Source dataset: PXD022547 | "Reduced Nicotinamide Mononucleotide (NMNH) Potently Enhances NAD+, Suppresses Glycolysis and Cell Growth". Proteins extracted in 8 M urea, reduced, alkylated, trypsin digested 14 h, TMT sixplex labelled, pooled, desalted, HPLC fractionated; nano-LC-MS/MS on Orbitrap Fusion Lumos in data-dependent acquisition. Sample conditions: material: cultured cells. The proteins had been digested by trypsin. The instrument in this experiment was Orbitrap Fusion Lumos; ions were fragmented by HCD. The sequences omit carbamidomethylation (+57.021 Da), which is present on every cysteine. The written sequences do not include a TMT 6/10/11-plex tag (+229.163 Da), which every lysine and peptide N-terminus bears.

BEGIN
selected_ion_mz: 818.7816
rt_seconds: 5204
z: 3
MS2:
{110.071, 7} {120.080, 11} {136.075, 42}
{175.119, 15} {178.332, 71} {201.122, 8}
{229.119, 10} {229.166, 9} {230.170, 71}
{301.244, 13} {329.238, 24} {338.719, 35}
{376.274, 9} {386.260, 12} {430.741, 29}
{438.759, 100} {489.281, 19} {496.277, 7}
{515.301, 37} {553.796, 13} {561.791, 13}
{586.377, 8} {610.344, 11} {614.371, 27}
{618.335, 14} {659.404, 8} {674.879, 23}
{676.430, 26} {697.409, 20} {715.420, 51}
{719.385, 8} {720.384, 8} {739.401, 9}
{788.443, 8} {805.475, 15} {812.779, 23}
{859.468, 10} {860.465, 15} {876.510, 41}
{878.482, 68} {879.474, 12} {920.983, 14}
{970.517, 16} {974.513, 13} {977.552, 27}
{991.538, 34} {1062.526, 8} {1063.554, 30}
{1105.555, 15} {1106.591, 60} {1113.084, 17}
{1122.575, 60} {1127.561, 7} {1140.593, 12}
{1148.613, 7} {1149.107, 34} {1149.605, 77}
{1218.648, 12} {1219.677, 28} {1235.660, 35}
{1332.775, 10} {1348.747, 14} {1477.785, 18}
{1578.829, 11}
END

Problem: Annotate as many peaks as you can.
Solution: y1 at 175.12, y4 at 676.43, y4(2+) at 338.72, y5 at 805.48, y6 at 876.51, y6(2+) at 438.76, y7 at 991.54, y7(2+) at 496.28, y8 at 1122.58, y8(2+) at 561.79, y9 at 1235.66, y9(2+) at 618.34, y10 at 1348.75, y10(2+) at 674.88, y11 at 1477.79, y11(2+) at 739.40, y14(2+) at 920.98, y15(2+) at 970.52, y17(2+) at 1063.55, b1 at 329.24, b2 at 386.26, b3 at 515.30, b4 at 614.37, b5 at 715.42, b6 at 878.48, b7 at 977.55, b8 at 1106.59, b9 at 1219.68, b10 at 1332.78, b12 at 1578.83, y4-17 at 659.40, y5-17 at 788.44, y7-17 at 974.51, y8-17 at 1105.56, y9-17 at 1218.65, b5-18 at 697.41, b6-18 at 860.47, a1 at 301.24, a4 at 586.38, parent-18(3+) at 812.78, int. VT at 201.12, int. EV at 229.12, imm. Y at 136.08, whole tag at 230.17

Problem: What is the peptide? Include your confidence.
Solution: VGEVTYVELLMDAEGKSR
Probability: 0.99
Alternative assignments: none

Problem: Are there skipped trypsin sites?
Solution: 1, namely after K16.